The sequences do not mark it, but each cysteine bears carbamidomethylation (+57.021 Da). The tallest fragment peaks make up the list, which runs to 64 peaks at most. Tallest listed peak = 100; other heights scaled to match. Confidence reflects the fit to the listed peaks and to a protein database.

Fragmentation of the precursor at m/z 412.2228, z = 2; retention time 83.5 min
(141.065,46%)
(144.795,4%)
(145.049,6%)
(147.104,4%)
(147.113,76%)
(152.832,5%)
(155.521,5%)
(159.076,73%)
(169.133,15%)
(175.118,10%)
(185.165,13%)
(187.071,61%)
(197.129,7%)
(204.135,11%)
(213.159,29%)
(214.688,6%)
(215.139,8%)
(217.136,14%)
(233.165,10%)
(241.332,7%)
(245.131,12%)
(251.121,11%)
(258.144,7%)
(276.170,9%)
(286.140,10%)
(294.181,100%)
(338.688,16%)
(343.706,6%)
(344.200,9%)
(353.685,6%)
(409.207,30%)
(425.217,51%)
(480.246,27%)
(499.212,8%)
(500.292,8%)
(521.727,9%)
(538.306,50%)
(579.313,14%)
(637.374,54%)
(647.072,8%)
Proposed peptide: GEVLMFK
Match confidence: 0.99
Modified residues: none
Monoisotopic mass: 822.4310 Da
Precursor mass error: +0.1 ppm
Bonds covered: 5 of 6
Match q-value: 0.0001
Source protein: DNA ligase (ligA, Q6MRL9)
Residues: 188-194
Taxon: Bdellovibrio bacteriovorus
Order not shown by the fragments: G1-E2
Interpreted peaks:
y1	147.11
a2	159.08
int. VL-28	185.17
b2	187.07
int. VL	213.16
int. LM-28	217.14
int. LM	245.13
a3	258.14
y2-18	276.17
b3	286.14
y2	294.18
int. VLM	344.20
y3	425.22
y4	538.31
y5	637.37

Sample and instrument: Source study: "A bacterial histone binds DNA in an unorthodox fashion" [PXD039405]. Experimental condition: organism: Bdellovibrio bacteriovorus; material: cells; extract: whole cell extract; method: Q Exactive, HCD, 120 min gradient. Digest: trypsin. Fragmentation type: HCD.